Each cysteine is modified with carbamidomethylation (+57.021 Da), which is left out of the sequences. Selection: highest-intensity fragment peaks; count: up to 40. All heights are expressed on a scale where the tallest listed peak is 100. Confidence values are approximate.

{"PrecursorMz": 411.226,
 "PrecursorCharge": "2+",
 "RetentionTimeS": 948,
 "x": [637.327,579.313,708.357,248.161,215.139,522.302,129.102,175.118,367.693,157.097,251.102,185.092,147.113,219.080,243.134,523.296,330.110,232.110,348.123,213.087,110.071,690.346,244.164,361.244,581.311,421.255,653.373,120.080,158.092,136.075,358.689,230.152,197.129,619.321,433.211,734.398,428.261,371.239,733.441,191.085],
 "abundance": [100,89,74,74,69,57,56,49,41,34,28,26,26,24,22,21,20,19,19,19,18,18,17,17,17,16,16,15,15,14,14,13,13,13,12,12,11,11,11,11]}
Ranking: {"IESMITK": 0.98}
Calculated mass: 820.4364 Da; Bonds covered: 5 of 6; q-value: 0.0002; Neutral mass: 820.437 Da
Annotation: 147.113 y1 | 248.161 y2 | 361.244 y3 | 579.313 y5 | 708.357 y6 | 243.134 b2 | 129.102 y1-18 | 230.152 y2-18 | 690.346 y6-18 | 215.139 a2 | 330.110 internal ESM-18 | 348.123 internal ESM | 433.211 internal SMIT

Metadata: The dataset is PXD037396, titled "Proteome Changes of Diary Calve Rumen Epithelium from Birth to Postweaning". Taxon: Bos taurus. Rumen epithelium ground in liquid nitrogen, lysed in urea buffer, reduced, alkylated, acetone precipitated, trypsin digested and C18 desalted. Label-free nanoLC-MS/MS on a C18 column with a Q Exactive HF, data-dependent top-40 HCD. Sample details: strain: Holstein; material: rumen epithelium. The peptides result from digestion with trypsin. Spectra were recorded on Q Exactive HF using HCD fragmentation.